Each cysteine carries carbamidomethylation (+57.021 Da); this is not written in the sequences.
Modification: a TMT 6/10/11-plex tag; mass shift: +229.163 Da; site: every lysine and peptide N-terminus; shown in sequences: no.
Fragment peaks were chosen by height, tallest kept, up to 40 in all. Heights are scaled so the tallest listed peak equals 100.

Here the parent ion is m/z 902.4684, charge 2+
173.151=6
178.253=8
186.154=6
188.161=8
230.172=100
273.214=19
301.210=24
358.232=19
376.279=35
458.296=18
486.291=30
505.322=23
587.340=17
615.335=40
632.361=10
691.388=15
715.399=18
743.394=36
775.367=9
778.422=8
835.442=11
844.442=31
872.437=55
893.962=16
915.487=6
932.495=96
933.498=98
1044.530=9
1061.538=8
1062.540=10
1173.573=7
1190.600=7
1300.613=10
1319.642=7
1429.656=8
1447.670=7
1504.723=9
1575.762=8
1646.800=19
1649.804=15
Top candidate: AGQEQEPGSGEEK [confident]
Theoretical neutral mass: 1802.9052 Da
Precursor error: +9.4 ppm
Explained intensity: 82%
Bond coverage: 11 of 12
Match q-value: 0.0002
Source protein: Dak phosphatase (Dhaf_3837, B8FS65)
Protein positions: 330-342
Species: Desulfitobacterium hafniense
Order taken from the database: G10-E11
Peak labels: 230.172 whole tag, 273.214 a1, 301.210 b1, 358.232 b2, 376.279 y1, 458.296 a3, 486.291 b3, 505.322 y2, 587.340 a4, 615.335 b4, 691.388 y4, 715.399 a5, 743.394 b5, 778.422 y5, 835.442 y6, 844.442 a6, 872.437 b6, 893.962 prec-NH3++, 932.495 y7, 933.498 y7 M+1, 1061.538 y8, 1062.540 y8 M+1

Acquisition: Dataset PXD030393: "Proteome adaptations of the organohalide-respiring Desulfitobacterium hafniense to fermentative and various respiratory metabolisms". Species: Desulfitobacterium hafniense DCB-2. The protein sample was treated with trypsin for digestion. The instrument was Orbitrap Fusion Lumos, and the fragmentation method was HCD.